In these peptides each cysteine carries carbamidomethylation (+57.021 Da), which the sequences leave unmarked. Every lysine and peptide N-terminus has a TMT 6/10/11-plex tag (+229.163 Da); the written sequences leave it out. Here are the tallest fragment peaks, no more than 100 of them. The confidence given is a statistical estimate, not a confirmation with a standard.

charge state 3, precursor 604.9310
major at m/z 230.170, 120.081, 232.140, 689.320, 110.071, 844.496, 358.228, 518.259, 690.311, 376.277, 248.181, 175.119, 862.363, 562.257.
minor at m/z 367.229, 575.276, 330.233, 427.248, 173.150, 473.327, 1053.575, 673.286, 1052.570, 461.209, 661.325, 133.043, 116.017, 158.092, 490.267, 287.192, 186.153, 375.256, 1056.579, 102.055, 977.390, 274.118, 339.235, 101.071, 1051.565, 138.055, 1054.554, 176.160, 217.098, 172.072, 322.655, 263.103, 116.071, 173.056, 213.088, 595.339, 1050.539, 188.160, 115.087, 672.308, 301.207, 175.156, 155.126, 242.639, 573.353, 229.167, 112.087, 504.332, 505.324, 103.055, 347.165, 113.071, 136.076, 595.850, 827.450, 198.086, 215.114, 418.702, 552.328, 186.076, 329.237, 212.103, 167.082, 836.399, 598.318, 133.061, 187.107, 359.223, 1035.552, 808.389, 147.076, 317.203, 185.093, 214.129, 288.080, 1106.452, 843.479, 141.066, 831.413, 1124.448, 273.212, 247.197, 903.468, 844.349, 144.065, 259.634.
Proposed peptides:
#1 GACGNFDGDQTNDGR - 99%
Explained intensity: 53% | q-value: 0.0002 | Source protein: Fc gamma binding protein (FCGBP, A0A3Q2I7S8) | Protein positions: 2667-2681 | Measured neutral mass: 1811.771 Da | Cleavage: one end was not made by the enzyme
Identified fragments: immonium Q = 101.07 | immonium R-17 = 112.09 | immonium F = 120.08 | immonium C(cam) = 133.04 | y1-17 = 158.09 | y1 = 175.12 | y2-18 = 214.13 | y2-17 = 215.11 | whole tag = 230.17 | y2 = 232.14 | b1 = 287.19 | internal DGD = 288.08 | a2 = 330.23 | y3 = 347.17 | b2 = 358.23 | y4 = 461.21 | a3 = 490.27 | b3 = 518.26 | y5 = 562.26 | b4 = 575.28 | a5 = 661.33 | y6-17 = 673.29 | b5 = 689.32 | y6 = 690.31 | b6 = 836.40 | y8-18 = 844.35 | y8 = 862.36 | y9 = 977.39 | b9-17 = 1106.45 | y10 = 1124.45

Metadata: This sample is of Equus caballus origin. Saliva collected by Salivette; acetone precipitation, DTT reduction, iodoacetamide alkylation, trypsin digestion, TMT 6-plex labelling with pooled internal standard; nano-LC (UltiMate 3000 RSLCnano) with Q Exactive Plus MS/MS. Protein digestion was performed with trypsin. Run on Q Exactive Plus.